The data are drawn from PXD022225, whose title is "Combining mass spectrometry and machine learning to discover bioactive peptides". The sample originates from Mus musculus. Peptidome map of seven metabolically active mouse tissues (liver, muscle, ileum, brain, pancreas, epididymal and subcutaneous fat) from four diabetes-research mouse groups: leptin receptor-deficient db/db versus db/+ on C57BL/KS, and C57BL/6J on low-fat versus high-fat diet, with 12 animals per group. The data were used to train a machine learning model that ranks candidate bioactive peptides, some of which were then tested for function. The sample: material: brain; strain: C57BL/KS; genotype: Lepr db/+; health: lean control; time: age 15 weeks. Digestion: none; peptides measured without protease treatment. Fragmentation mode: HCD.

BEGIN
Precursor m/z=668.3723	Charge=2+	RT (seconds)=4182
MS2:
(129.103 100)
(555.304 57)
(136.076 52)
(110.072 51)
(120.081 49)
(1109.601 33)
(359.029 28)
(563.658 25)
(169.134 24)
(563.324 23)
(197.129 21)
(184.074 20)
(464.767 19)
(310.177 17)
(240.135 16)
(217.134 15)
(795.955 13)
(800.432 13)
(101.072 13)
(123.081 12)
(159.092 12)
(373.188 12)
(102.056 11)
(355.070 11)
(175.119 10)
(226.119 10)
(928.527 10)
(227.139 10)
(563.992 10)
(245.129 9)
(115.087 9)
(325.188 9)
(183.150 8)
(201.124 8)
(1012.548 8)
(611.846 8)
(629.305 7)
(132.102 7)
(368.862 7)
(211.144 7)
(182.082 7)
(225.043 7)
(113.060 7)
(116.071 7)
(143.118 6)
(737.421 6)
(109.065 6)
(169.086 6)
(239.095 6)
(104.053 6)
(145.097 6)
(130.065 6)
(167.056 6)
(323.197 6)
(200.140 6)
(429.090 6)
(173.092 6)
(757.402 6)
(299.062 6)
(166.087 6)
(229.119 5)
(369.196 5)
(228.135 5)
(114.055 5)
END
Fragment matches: {"y1": 182.08, "y2": 310.18, "y6": 737.42, "y8": 1012.55, "y9": 1109.60, "y9++": 555.30, "y10++": 611.85, "b1": 114.06, "b2": 227.14, "PFQ internal": 373.19, "Q immonium": 101.07, "E immonium": 102.06, "F immonium": 120.08, "Y immonium": 136.08}
Putative peptide: [+42.0106]-ALPFQKGLEKY
How sure: very strong
Mods: acetylation on the N-terminus | Calculated monoisotopic mass: 1334.7234 Da | Precursor mass error: +4.9 ppm | Explained intensity: 31% | Bond coverage: 6 of 10 | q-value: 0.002 | Protein match: Tropomodulin-2 (Tmod2, Q9JKK7) | Protein positions: 2-12 | Organism: Mus musculus | Precursor neutral mass: 1334.730 Da